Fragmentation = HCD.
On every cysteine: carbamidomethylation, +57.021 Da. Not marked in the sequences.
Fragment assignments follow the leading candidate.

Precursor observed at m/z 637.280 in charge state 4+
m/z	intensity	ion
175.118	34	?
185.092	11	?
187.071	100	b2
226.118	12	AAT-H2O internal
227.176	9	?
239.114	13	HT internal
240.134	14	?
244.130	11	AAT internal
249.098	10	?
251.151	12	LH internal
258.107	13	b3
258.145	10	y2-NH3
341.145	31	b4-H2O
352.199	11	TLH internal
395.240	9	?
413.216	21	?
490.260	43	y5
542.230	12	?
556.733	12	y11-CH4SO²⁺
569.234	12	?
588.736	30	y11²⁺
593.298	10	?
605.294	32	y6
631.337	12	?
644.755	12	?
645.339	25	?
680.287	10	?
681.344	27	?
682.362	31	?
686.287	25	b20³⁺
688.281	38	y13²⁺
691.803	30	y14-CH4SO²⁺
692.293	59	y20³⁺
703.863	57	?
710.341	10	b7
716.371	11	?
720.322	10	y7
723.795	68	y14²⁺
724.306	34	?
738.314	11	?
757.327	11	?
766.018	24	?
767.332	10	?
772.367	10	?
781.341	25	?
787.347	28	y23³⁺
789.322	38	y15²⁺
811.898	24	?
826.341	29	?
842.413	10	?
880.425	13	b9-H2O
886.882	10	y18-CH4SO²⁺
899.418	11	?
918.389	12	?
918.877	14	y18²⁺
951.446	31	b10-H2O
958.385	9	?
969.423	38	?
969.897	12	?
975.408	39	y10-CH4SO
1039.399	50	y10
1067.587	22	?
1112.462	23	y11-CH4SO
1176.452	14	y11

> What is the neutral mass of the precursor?
Result 2545.091 Da; calc: (m/z − 1.00728) × 4.

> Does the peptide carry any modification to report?
Yes. Reportable: oxidation on M17.

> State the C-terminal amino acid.
K, that is, lysine.

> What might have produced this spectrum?
DAATLHTSTAMAAQHGM[Oxidation]DDDGTGQK
Probability correct: 0.99

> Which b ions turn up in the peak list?
b2, b3, b7 and b20.